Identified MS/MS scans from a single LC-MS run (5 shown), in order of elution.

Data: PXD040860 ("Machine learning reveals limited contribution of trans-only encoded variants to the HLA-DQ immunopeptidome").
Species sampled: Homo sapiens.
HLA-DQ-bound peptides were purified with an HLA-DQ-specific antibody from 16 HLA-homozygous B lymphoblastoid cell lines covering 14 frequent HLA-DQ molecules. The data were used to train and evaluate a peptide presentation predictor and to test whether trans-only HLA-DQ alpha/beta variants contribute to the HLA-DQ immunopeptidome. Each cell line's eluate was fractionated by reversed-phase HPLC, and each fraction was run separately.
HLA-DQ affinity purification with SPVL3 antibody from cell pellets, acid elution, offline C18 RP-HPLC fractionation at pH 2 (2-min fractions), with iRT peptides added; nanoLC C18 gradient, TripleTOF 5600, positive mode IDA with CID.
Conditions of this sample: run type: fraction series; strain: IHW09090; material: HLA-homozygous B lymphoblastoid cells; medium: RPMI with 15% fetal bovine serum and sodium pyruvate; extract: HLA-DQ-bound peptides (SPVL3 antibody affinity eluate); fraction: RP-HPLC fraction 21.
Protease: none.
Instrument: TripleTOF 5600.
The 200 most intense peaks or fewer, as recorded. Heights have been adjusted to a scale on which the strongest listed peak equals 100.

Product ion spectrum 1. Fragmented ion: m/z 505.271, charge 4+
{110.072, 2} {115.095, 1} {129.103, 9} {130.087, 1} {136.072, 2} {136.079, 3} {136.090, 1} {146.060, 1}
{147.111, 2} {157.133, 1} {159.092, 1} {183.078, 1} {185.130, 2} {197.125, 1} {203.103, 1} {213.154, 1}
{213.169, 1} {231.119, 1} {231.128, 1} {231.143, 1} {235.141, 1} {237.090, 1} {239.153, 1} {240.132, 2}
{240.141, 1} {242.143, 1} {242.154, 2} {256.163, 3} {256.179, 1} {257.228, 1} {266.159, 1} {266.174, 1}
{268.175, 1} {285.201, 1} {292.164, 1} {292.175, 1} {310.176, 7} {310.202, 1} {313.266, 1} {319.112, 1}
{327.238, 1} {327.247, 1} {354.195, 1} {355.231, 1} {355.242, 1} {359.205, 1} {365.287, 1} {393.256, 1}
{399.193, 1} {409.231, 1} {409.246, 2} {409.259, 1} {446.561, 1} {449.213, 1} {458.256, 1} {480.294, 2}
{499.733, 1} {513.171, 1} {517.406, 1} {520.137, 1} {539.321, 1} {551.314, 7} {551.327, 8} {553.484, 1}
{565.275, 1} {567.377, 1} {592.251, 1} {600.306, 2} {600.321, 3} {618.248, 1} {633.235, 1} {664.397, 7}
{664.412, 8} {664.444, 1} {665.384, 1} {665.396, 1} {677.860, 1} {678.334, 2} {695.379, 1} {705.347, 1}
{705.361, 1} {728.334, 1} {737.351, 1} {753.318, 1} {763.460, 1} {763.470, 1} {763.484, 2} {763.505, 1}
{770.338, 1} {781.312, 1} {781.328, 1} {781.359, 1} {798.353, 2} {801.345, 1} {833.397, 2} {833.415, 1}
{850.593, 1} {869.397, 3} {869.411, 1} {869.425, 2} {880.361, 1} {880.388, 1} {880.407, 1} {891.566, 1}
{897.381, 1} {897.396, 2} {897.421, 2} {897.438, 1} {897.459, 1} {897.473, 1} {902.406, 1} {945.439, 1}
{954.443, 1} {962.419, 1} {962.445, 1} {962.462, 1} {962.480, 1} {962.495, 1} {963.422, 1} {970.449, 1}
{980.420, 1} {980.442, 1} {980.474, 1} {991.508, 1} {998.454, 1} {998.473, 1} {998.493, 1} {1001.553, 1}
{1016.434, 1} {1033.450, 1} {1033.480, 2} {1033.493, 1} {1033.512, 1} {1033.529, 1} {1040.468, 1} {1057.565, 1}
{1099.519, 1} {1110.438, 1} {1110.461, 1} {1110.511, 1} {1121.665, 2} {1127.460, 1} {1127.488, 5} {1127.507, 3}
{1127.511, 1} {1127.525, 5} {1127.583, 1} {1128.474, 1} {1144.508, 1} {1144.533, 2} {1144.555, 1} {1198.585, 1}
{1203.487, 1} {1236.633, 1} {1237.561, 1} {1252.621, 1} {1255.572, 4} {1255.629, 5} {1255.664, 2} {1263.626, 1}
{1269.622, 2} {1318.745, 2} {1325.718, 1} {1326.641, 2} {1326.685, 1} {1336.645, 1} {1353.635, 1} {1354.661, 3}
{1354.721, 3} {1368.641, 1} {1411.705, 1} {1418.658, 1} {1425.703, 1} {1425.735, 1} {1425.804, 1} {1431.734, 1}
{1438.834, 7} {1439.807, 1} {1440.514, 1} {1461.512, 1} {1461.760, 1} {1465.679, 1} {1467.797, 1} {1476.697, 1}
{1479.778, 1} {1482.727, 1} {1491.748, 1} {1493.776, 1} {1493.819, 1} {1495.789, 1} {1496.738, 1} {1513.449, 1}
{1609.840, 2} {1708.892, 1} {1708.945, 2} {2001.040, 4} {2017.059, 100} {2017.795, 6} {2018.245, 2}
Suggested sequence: KVLEDFVDGDHVILQKY (probable)
PTMs: none
Formula: C93H144N22O28
Annotated peaks: [(110.072, "imm H"), (292.164, "y2-H2O+"), (310.176, "y2+"), (551.314, "y4+"), (664.397, "y5+"), (763.470, "y6+"), (1237.561, "b11-H2O+"), (1255.572, "b11+"), (1269.622, "y11-NH3+"), (1336.645, "b12-H2O+"), (1354.661, "b12+"), (1708.892, "b15+")]

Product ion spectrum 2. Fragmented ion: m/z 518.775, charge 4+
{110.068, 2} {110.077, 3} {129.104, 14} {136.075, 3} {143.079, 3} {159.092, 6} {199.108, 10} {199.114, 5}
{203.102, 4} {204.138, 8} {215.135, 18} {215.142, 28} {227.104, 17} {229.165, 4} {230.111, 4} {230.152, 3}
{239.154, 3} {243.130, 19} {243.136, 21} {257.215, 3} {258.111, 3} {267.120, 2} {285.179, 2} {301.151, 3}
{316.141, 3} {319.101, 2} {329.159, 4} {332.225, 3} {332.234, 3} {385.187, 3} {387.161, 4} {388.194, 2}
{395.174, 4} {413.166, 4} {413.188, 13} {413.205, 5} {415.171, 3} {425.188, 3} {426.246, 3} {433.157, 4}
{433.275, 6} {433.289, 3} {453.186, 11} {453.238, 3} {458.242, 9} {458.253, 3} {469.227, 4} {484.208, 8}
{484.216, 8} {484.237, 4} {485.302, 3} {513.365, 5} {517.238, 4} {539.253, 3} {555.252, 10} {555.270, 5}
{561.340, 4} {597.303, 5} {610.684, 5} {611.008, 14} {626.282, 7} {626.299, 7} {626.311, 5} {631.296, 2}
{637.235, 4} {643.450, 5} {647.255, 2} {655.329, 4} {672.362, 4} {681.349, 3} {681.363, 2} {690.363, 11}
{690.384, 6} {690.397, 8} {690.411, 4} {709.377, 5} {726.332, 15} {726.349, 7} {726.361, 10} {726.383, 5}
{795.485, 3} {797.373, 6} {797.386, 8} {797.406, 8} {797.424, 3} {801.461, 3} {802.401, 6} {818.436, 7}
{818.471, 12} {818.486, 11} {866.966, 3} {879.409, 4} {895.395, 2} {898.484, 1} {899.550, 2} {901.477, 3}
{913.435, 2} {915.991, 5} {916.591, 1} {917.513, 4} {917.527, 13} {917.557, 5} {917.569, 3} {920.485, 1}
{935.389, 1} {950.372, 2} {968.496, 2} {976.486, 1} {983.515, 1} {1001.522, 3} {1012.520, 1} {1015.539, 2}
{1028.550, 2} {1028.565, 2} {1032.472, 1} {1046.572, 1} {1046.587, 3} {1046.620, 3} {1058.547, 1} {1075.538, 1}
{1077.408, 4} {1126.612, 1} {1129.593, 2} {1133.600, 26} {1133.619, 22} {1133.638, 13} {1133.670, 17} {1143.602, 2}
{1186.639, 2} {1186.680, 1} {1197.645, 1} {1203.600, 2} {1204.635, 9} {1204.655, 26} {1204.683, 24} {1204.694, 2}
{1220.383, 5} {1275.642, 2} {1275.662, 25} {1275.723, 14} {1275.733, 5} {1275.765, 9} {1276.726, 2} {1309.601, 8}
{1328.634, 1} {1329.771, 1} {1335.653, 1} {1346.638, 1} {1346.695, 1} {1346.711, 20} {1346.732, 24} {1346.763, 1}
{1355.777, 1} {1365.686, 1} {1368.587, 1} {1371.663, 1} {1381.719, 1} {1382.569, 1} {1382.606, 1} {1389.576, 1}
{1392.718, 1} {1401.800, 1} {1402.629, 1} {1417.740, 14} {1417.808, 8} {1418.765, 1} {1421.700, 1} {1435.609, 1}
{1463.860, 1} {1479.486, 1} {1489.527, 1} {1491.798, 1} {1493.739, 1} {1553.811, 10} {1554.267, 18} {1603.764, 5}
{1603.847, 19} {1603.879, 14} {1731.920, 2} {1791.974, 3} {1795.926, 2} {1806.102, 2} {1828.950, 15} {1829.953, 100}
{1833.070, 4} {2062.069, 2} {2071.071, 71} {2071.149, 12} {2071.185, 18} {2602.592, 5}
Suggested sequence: LEPEWAAAASEVKEQTKGK (confident)
PTMs: none
Formula: C91H146N24O31
Annotated peaks: [(129.104, "y1-H2O+"), (159.092, "imm W"), (204.138, "y2+"), (215.142, "a2+"), (243.136, "b2+"), (301.151, "internal AAAS"), (329.159, "internal WAA"), (332.234, "y3+"), (433.275, "y4+"), (458.242, "y17++++"), (469.227, "b4+"), (561.340, "y5+"), (626.299, "internal PEWAAA"), (672.362, "y6-H2O+"), (690.384, "y6+"), (709.377, "y14++"), (726.349, "b6+"), (797.386, "b7+"), (801.461, "y7-NH3+"), (818.471, "y7+"), (866.966, "y16++"), (899.550, "y8-H2O+"), (917.527, "y8+"), (1028.565, "y9-H2O+"), (1046.587, "y9+"), (1133.619, "y10+"), (1186.639, "y11-H2O+"), (1204.655, "y11+"), (1346.732, "y13+"), (1365.686, "b13-NH3+"), (1417.740, "y14+"), (1493.739, "b14-H2O+"), (1603.847, "y15+"), (1829.953, "y17+")]

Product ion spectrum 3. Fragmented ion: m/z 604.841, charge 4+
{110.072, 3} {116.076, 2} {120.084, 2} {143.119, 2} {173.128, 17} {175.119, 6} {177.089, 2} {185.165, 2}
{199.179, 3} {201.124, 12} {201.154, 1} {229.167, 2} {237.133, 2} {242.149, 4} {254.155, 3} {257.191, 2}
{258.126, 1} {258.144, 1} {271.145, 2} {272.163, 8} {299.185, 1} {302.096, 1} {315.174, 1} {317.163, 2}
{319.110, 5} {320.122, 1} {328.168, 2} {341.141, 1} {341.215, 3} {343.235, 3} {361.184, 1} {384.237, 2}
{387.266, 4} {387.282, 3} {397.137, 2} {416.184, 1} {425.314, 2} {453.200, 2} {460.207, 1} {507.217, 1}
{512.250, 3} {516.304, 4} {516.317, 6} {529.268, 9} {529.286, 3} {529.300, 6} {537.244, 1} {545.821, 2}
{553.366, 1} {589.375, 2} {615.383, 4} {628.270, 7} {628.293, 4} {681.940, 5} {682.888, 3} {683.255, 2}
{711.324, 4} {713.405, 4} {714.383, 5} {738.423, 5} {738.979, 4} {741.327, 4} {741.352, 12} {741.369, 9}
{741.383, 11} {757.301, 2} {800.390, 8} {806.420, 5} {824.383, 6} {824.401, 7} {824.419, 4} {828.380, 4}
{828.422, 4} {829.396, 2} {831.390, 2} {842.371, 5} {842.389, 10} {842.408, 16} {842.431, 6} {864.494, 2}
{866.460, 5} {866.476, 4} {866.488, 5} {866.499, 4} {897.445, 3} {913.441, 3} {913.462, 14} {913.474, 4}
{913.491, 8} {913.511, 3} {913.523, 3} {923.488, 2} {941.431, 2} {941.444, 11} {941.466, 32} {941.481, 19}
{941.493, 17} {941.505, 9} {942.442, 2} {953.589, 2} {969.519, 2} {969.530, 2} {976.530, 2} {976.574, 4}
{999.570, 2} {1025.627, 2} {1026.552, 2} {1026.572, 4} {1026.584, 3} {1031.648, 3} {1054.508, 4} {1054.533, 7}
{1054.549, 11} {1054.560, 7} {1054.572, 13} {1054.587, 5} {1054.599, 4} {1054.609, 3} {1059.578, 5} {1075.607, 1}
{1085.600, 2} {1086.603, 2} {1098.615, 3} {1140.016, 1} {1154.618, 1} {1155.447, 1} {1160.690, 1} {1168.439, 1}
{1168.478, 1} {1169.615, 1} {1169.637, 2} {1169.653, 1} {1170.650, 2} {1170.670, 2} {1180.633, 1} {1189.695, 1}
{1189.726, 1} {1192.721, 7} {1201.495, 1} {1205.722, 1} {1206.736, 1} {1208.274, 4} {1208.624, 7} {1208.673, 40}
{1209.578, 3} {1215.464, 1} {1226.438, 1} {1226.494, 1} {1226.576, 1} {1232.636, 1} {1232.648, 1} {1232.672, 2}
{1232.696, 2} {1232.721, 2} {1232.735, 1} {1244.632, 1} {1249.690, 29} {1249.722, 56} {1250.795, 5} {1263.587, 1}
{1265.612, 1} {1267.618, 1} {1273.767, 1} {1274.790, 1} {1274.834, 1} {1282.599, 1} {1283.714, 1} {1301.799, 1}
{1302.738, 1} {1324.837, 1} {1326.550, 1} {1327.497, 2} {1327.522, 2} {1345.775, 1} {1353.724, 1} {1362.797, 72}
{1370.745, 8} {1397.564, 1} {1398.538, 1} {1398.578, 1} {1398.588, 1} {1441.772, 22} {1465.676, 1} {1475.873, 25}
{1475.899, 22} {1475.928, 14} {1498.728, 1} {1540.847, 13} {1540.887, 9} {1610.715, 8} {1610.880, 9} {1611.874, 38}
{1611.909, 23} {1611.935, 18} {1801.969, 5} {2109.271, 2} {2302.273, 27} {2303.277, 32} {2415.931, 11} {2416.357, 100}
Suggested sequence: IPDRSGDTVLIGAVRGGHVEIVR (probable)
PTMs: none
Formula: C104H178N34O32
Annotated peaks: [(110.072, "imm H"), (175.119, "y1+"), (242.149, "internal IGA"), (299.185, "y5-H2O++"), (384.237, "internal GAVR"), (387.266, "y3+"), (516.317, "y4+"), (615.383, "y5+"), (628.270, "internal PDRSGD"), (741.352, "b7+"), (824.383, "b8-H2O+"), (842.408, "b8+"), (866.488, "y8+"), (913.474, "a9+"), (941.466, "b9+"), (1026.552, "a10+"), (1054.549, "b10+"), (1208.673, "precursor++"), (1232.672, "y12-NH3+"), (1249.722, "y12+"), (1345.775, "y13-NH3+"), (1362.797, "y13+"), (1475.873, "y14+"), (1801.969, "b18+"), (2416.357, "precursor+")]

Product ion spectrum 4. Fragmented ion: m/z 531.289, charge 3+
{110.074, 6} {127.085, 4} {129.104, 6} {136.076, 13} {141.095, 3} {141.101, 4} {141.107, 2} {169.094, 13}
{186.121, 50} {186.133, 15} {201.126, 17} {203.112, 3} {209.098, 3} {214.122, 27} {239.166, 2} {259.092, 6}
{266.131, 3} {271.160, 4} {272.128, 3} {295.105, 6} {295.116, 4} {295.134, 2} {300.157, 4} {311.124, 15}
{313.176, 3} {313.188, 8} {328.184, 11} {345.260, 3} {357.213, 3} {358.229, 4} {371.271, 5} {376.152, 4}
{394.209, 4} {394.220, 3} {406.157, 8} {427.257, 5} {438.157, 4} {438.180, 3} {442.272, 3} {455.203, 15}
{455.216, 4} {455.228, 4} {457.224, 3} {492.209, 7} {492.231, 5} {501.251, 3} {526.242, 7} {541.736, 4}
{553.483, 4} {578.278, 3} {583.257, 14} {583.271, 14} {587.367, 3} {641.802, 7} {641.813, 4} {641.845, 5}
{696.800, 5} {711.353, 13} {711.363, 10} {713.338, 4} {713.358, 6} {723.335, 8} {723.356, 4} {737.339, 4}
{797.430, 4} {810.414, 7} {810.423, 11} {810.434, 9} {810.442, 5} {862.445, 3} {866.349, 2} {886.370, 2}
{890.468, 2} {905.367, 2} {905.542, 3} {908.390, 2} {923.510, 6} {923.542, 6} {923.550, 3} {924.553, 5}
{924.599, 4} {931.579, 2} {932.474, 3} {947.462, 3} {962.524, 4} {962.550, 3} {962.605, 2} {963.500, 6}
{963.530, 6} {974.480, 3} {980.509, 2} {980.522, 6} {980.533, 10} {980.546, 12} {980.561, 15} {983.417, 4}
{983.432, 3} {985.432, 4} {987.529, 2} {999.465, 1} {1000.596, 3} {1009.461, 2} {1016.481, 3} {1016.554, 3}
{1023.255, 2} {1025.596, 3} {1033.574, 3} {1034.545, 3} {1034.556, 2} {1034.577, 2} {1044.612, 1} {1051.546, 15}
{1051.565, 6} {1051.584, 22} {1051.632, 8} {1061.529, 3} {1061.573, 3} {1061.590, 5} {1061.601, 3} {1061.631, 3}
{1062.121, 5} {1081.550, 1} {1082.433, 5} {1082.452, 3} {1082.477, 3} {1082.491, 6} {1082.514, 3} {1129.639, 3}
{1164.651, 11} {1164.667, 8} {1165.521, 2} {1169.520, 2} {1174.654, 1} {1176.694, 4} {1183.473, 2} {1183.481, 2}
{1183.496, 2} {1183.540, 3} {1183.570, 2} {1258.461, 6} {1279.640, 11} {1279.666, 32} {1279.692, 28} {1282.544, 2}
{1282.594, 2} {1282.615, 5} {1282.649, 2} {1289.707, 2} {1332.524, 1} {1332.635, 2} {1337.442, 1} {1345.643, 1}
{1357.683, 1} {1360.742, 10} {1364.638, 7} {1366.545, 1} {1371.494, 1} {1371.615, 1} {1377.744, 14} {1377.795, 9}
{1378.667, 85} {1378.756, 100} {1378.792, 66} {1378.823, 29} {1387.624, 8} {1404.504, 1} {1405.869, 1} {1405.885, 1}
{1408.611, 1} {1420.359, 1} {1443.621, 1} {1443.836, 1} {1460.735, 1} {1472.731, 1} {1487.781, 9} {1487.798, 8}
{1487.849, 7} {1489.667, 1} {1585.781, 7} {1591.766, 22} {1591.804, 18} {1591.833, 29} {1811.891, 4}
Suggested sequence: NVVDIAGLVKGAHNGQ (confident)
PTMs: none
Formula: C68H114N22O22
Annotated peaks: [(110.074, "imm H"), (186.121, "a2+"), (214.122, "b2+"), (300.157, "internal DIA"), (313.188, "b3+"), (394.220, "internal KGAH"), (427.257, "internal VVDI"), (438.180, "y4-NH3+"), (455.203, "y4+"), (526.242, "y5+"), (583.257, "y6+"), (711.353, "y7+"), (810.423, "y8+"), (923.510, "y9+"), (963.500, "y10-NH3+"), (980.522, "y10+"), (1034.545, "y11-NH3+"), (1051.565, "y11+"), (1164.651, "y12+"), (1279.666, "y13+"), (1360.742, "y14-H2O+"), (1378.756, "y14+")]

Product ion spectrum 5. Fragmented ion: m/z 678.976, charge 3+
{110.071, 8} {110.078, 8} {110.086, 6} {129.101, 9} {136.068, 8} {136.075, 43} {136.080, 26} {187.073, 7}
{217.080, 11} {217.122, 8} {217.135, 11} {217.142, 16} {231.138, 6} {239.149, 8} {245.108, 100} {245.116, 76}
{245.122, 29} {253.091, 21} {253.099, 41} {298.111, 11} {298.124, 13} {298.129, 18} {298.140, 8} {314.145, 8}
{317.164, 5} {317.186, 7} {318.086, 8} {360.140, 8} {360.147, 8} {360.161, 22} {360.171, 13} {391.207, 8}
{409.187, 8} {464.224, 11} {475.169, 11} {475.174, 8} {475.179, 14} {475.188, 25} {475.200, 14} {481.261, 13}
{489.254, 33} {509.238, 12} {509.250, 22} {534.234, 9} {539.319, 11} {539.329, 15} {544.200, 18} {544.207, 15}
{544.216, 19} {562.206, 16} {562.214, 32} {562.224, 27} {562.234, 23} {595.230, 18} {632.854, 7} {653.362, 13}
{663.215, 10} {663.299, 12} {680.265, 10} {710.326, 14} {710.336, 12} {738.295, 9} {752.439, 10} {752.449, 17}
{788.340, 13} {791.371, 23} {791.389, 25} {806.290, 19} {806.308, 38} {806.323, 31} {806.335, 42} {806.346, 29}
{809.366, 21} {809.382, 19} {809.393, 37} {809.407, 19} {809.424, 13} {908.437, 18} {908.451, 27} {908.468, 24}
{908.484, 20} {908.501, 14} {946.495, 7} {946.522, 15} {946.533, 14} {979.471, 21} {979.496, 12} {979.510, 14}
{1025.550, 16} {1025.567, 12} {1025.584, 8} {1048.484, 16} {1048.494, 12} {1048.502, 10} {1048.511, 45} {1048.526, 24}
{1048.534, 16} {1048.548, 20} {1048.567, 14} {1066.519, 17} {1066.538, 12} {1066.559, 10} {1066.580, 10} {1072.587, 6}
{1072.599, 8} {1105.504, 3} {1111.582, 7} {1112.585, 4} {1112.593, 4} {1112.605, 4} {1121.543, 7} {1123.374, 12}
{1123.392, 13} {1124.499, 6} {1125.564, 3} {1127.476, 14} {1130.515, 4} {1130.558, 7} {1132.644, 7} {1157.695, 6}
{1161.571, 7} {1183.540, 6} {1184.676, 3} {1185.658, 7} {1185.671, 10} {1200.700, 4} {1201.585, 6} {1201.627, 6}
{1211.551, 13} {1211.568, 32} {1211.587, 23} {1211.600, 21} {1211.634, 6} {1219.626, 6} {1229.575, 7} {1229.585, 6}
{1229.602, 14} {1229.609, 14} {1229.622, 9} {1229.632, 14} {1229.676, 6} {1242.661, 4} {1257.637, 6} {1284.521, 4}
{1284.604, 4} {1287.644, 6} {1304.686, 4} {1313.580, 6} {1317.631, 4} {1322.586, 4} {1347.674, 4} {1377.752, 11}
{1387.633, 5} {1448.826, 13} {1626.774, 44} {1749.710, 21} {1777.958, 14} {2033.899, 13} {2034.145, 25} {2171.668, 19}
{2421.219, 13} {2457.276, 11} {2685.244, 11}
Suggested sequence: SGNLHGGSVVASYPFDDSPE (probable)
PTMs: none
Formula: C88H127N23O33
Annotated peaks: [(110.071, "imm H"), (136.075, "imm Y"), (245.116, "y2+"), (509.250, "b5+"), (544.200, "y5-H2O+"), (562.206, "y5+"), (710.326, "b8+"), (791.371, "b9-H2O+"), (806.323, "y7+"), (809.393, "b9+"), (908.451, "b10+"), (979.496, "b11+"), (1048.511, "b12-H2O+"), (1066.519, "b12+"), (1127.476, "y10+"), (1211.587, "b13-H2O+"), (1229.602, "b13+")]